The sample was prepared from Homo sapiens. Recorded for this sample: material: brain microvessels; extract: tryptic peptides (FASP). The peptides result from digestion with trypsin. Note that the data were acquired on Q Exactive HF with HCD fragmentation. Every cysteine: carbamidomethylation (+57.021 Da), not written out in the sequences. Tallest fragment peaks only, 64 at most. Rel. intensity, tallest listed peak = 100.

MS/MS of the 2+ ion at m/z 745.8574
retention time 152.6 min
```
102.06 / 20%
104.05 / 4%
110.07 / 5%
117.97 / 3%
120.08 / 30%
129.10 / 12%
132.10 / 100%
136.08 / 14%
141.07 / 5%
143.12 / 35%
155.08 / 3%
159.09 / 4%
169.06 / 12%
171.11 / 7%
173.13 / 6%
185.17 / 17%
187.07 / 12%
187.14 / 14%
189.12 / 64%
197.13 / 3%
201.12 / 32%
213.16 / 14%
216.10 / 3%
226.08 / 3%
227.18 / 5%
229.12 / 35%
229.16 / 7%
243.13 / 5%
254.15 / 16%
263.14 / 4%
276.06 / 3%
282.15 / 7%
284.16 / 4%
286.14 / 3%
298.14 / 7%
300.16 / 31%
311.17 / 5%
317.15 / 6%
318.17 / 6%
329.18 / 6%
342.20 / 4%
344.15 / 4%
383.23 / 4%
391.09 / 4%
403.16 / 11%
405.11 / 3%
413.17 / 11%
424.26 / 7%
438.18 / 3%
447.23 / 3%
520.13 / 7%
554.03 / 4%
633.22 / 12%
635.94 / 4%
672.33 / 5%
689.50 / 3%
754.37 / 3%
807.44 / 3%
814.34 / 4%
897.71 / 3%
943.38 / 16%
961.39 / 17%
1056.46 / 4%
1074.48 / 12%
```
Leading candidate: LGGTIDDCELVEGL [high]
Elemental formula: C62H103N15O25S
Calculated mass: 1489.6970 Da
Precursor error: +2.2 ppm
Intensity explained: 70%
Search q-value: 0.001
Order not shown by the fragments: L1-G2, G3-T4, I5-D7, C8-E9
Explained peaks: 132.10 y1, 189.12 y2, 229.12 ID internal, 143.12 a2, 201.12 ID-28 internal, 300.16 y3-18, 102.06 imm(E), 185.17 LV-28 internal, 961.39 b9, 943.38 b9-18, 213.16 LV internal, 1074.48 b10, 169.06 EG-18 internal, 187.07 EG internal, 403.16 CEL internal, 424.26 b5-18, 520.13 DDCE internal, 171.11 b2, 329.18 b4, 318.17 y3, 311.17 b4-18, 672.33 b7, 243.13 EL internal, 342.20 ELV internal, 344.15 IDD internal, 814.34 b8-18, 1056.46 b10-18, 391.09 DDC internal, 405.11 DCE internal, 286.14 VEG internal, 216.10 GGT internal, 276.06 DC internal